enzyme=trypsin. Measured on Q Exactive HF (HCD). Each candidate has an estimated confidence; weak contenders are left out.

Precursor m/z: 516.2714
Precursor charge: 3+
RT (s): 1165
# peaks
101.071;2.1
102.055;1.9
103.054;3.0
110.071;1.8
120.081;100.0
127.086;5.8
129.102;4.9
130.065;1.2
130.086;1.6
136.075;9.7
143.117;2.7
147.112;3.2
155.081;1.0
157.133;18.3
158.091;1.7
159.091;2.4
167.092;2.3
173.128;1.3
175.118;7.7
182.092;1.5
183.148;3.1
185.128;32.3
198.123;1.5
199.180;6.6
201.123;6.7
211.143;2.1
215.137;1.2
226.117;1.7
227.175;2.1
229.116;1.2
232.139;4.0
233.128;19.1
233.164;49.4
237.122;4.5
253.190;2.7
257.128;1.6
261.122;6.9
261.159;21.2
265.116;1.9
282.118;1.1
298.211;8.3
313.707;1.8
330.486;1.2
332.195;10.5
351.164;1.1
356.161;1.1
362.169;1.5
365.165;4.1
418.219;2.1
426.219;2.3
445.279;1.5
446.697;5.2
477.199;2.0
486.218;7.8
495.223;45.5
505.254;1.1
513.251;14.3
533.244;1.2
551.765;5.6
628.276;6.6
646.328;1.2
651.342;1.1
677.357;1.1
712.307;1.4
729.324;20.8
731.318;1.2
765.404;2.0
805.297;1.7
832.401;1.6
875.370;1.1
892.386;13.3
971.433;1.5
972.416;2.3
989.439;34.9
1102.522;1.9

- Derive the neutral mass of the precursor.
  1545.792 Da, obtained as 3 × (m/z − 1.00728).

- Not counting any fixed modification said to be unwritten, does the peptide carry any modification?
  Yes, as follows: carbamidomethylation on H11.

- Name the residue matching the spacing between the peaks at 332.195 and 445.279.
  A gap of 113.084 fits leucine or isoleucine (L/I), residue mass 113.084.

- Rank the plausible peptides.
  FLALLPYTDSH(cam)GR
Posterior probability: 90%
Also possible: none

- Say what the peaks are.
  175.118: y1, 232.139: y2, 426.219: y3, 513.251: y4, 257.128: y4²⁺, 628.276: y5, 729.324: y6, 365.165: y6²⁺, 892.386: y7, 446.697: y7²⁺, 989.439: y8, 495.223: y8²⁺, 1102.522: y9, 551.765: y9²⁺, 261.159: b2, 332.195: b3, 445.279: b4, 158.091: y1-NH3, 356.161: y6-H2O²⁺, 971.433: y8-H2O, 972.416: y8-NH3, 486.218: y8-H2O²⁺, 233.164: a2, 157.133: internal-LA-CO, 183.148: internal-LP-CO, 185.128: internal-LA, 199.180: internal-LL-CO, 211.143: internal-LP, 227.175: internal-LL, 233.128: internal-PY-CO, 237.122: internal-YT-CO, 261.122: internal-PY, 265.116: internal-YT, 282.118: internal-SH(cam), 298.211: internal-LAL, 362.169: internal-PYT, 477.199: internal-PYTD, 110.071: H immonium, 120.081: F immonium, 136.075: Y immonium

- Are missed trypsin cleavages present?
  The peptide contains none.

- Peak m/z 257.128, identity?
  Peak at m/z 257.128, assigned y4²⁺: the last 4 residues (SHGR), charge 2+.